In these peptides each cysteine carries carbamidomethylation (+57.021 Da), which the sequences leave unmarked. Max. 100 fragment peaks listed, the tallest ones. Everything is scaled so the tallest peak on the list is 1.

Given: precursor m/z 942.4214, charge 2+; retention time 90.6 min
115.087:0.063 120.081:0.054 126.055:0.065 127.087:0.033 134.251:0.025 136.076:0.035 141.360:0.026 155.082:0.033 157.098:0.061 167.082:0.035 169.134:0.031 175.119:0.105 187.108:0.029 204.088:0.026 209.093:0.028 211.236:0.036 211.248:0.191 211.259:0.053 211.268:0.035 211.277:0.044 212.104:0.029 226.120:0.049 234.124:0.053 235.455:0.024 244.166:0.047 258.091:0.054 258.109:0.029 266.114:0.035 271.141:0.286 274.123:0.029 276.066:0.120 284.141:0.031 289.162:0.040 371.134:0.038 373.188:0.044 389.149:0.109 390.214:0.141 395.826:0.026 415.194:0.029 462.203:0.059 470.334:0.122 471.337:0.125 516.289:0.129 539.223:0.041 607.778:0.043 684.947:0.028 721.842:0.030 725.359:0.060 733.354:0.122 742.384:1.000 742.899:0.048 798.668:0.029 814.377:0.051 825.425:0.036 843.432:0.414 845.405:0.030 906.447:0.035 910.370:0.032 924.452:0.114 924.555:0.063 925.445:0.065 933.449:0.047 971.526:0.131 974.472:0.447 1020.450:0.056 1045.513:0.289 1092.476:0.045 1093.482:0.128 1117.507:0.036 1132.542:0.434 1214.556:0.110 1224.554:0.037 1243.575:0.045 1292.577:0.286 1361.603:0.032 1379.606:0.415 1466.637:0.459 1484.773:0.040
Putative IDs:
* VGNFSSCSAMTPQ(+0.98)NLNR	0.95
Molecular formula: C76H122N24O28S2; Calculated monoisotopic mass: 1882.8302 Da; Error: -1.0 ppm; Intensity explained: 58%; Protein's organism: Homo sapiens; Precursor neutral mass: 1882.828 Da
Peaks accounted for: y6 at 742.384; y13 at 1466.637; y8 at 974.472; y10 at 1132.542; y12 at 1379.606; y7 at 843.432; y9 at 1045.513; b3 at 271.141; y11 at 1292.577; y4 at 516.289; y1 at 175.119; b2 at 157.098; y6-17 at 725.359; Imm-F at 120.081; y2 at 289.162; y7-18 at 825.425; y12-18 at 1361.603; b9 at 910.370

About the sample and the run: Organism of origin: Homo sapiens. Experimental condition: material: stimulated saliva; extract: LysC and trypsin digest; method: nano-LC C18 reversed phase, Q Exactive HF, top12 DDA HCD. Proteolytic enzyme: trypsin. Tandem mass spectra were obtained by HCD.